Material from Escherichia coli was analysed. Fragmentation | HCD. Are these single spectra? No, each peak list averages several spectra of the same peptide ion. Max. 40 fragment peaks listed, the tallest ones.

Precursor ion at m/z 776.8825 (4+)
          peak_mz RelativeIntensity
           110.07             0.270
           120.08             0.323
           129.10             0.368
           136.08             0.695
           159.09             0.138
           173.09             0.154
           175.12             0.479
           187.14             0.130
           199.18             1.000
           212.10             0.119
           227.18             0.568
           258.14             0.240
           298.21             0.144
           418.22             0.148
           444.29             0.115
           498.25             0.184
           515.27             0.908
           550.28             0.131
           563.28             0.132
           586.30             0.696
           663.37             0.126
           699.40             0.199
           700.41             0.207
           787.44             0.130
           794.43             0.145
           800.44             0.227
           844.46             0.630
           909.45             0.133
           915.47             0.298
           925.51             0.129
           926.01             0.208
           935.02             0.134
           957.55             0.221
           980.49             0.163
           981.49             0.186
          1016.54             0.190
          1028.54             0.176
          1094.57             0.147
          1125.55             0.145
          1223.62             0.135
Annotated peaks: 175.12 y(1) +R, 418.22 y(3) +GW, 515.27 y(4) +P, 258.14 y(4)++, 586.30 y(5) +A, 699.40 y(6) +I, 800.44 y(7) +T, 915.47 y(8) +D, 1028.54 y(9) +L, 498.25 y(4)-NH3, 110.07 imm(H), 120.08 imm(F), 159.09 imm(W)
Peptide: LATPSTC(cam)VQFKPHC(cam)SNFTLDTIAPGWR (fairly high)
Molecular formula: C138H210N38O40S2
Cleavages seen: 8 of 26